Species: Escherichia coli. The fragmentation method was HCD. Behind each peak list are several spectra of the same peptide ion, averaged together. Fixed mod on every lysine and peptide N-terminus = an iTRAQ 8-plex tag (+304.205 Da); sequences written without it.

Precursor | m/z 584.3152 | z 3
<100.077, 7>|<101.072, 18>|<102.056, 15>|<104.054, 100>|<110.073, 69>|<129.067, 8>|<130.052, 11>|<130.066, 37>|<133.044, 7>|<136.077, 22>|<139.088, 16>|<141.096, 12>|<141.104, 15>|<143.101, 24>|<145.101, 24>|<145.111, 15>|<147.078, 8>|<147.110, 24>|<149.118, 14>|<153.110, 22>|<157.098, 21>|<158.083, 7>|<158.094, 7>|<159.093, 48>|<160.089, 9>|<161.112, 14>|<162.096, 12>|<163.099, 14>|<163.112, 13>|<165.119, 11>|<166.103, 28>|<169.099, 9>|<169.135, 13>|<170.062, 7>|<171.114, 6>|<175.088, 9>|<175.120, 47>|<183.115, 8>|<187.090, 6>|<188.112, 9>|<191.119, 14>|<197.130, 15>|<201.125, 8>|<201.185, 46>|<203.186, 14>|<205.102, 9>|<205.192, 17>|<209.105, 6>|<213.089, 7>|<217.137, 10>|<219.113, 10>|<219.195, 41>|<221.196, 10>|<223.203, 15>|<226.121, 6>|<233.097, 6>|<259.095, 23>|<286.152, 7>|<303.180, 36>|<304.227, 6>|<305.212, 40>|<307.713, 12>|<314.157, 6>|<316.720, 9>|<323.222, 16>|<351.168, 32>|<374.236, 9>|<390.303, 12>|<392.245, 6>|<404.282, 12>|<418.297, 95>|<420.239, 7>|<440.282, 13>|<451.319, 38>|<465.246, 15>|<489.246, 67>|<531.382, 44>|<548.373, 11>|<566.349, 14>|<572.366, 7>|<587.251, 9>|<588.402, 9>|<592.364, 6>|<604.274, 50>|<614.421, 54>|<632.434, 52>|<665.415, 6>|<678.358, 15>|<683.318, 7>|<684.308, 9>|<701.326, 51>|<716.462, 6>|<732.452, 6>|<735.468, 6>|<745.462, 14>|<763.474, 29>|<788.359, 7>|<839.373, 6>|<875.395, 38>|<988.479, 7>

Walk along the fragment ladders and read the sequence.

Precursor: m/z 584.3152; charge: 3+; neutral mass: 1749.924 Da.

Take water plus a proton (19.018) as the start and read the y series from the C-terminus:
y1 175.120: +156.102 = R
y2 303.180: +128.060 = Q
y 489.246: +186.066 = a gap, perhaps W, or A + D, or E + G
y 604.274: +115.028 = a gap consistent with D
y 701.326: +97.052 = P
y 788.359: +87.033 = S
y 875.395: +87.036 = S
y 988.479: +113.084 = L/I
From: last y ion; to: whole peptide (MH+); difference: 762.45 = a gap of unknown composition

b-ion series, N-terminus onward, starting at 1.007 (a proton):
b1 418.297: +417.290 = L/I with the terminal +304.21
b2 531.382: +113.085 = L/I
b3 632.434: +101.052 = T
b4 763.474: +131.040 = M

What the steps support is LLTMLSSP<115.028><186.066>QR; they leave the rest open. Leu and Ile weigh the same, so both are written L.

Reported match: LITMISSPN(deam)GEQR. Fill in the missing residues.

N(deam) weighs 115.027, for the gap of 115.028.
GE weighs 186.064, for the gap of 186.066.
The whole peptide comes to 1749.924 Da, against 1749.924 measured.

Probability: 99%
Marked peaks: 104.05 -> M immonium; 418.30 -> b1+; 489.25 -> y4+; 614.42 -> b3-H2O+; 632.43 -> b3+; 701.33 -> y6+; 604.27 -> y5+; 175.12 -> y1+; 531.38 -> b2+; 305.21 -> tag ion; 875.40 -> y8+; 303.18 -> y2+; 351.17 -> y6++; 763.47 -> b4+; 101.07 -> Q immonium; 102.06 -> E immonium; 745.46 -> b4-H2O+; 390.30 -> a1+; 205.10 -> internal-TM-CO; 587.25 -> y5-NH3+; 201.13 -> internal-IS; 183.12 -> internal-IS-H2O; 788.36 -> y7+; 158.09 -> y1-NH3+; 286.15 -> y2-NH3+; 213.09 -> internal-PN(deam); 988.48 -> y9+; 683.32 -> y6-H2O+; 233.10 -> internal-TM